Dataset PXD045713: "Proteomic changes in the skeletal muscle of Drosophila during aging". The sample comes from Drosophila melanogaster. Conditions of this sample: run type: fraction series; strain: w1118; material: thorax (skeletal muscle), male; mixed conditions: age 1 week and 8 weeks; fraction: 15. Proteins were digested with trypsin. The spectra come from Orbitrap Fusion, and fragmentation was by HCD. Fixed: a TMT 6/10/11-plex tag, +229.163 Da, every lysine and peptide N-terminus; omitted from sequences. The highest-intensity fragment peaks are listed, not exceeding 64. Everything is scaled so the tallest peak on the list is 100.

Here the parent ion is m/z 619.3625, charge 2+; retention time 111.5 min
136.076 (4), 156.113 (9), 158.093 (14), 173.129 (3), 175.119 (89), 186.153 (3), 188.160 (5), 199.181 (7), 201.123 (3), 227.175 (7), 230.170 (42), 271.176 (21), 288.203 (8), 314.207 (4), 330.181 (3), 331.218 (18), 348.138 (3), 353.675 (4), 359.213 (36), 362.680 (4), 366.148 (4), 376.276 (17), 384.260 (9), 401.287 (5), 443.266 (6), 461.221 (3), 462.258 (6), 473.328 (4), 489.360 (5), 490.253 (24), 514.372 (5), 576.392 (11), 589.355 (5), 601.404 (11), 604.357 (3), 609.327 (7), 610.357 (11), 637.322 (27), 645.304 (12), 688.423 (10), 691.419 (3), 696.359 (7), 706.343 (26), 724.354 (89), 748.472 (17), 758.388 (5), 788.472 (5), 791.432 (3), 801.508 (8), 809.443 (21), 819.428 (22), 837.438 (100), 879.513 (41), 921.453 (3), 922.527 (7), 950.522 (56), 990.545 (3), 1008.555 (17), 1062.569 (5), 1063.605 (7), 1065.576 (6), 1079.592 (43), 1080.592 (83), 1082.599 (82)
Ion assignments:
- y_1, 175.119
- y_2, 288.203
- y_3, 401.287
- y_4, 514.372
- y_5, 601.404
- y_6, 748.472
- y_7, 879.513
- b_1, 359.213
- b_2, 490.253
- b_3, 637.322
- b_4, 724.354
- b_5, 837.438
- b_6, 950.522
- b_7, 1063.605
- y_1-17, 158.093
- y_2-17, 271.176
- y_3-17, 384.260
- b_4-18, 706.343
- b_5-18, 819.428
- a_1, 331.218
- a_2, 462.258
- a_3, 609.327
- a_4, 696.359
- a_5, 809.443
- a_6, 922.527
- precursor-18(2+), 610.357
- internal-SL-28, 173.129
- internal-LL-28, 199.181
- internal-SL, 201.123
- internal-LL, 227.175
- internal-SLL, 314.207
- internal-MFS-18, 348.138
- internal-MFS, 366.148
- tag ion, 230.170
Candidate sequences:
1. EMFSLLLR - high
Mods: only the fixed ones; Bonds covered: 7 of 7; Source protein: Ryanodine receptor (RyR, Q24498); Protein's organism: Drosophila melanogaster; Neutral mass: 1236.710 Da